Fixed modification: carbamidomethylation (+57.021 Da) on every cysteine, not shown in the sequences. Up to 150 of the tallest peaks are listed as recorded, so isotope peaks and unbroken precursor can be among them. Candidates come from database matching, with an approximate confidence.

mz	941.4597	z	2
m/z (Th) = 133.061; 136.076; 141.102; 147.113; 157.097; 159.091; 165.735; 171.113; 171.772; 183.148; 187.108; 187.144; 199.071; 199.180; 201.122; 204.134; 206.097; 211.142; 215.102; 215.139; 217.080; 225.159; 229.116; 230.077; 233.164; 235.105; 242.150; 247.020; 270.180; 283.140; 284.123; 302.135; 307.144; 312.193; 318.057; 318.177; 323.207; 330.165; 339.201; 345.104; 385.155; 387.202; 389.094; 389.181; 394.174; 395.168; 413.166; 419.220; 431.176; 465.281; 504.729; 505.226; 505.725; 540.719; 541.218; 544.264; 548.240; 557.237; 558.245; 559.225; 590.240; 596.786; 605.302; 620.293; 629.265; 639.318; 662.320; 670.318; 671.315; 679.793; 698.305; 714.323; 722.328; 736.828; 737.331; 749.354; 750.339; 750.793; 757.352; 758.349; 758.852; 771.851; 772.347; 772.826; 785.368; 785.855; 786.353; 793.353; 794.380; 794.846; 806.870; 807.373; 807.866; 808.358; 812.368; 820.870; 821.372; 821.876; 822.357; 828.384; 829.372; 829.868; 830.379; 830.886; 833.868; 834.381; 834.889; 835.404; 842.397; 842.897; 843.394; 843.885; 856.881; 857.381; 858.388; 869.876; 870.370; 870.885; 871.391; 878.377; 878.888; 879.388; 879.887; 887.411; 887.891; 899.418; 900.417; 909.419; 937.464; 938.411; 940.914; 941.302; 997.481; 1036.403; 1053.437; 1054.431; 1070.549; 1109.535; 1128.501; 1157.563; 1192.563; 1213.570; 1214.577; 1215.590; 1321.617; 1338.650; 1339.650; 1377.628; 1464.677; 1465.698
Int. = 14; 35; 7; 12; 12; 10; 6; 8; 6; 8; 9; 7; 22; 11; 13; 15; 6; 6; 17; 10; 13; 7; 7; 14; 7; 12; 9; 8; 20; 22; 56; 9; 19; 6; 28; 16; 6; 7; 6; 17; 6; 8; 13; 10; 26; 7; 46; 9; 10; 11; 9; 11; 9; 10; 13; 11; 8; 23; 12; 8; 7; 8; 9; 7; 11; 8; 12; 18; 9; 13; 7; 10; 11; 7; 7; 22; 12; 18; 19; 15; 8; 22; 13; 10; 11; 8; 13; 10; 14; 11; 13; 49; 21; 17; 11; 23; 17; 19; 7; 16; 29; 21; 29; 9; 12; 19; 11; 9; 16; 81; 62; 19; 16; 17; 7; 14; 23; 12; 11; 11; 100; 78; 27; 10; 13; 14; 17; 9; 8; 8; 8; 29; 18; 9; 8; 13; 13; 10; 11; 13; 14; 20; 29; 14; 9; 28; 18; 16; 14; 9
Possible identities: {"(+27.99)-SVSELPIMHQDWLNGK": "80%", "S(+27.99)VSELPIMHQDWLNGK": "10%", "something else": "10%"}
These differ only in where the modification sits.
Neutral mass: 1880.905 Da
Fragment annotation, assuming the first: 147.113 [y1]; 159.091 [immonium W]; 187.108 [a2]; 204.134 [y2]; 215.102 [b2]; 284.123 [b3-H2O]; 302.135 [b3]; 318.177 [y3]; 413.166 [b4-H2O]; 431.176 [b4]; 544.264 [b5]; 997.481 [y8]; 1321.617 [y11-NH3]; 1338.650 [y11]; 1339.650 [y11 isotope]

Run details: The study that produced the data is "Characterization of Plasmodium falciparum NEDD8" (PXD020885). Sample: Saccharomyces cerevisiae. The sample: strain: BY4741; material: anti-HA immunoprecipitate of cell lysate; genotype: rub1 deletion expressing HA-tagged P. falciparum NEDD8; treatment: anti-HA immunoprecipitation; medium: YPD; extract: in-gel tryptic digest. For digestion, trypsin was used. Peptides were fragmented with HCD and the spectra were recorded on Q Exactive HF.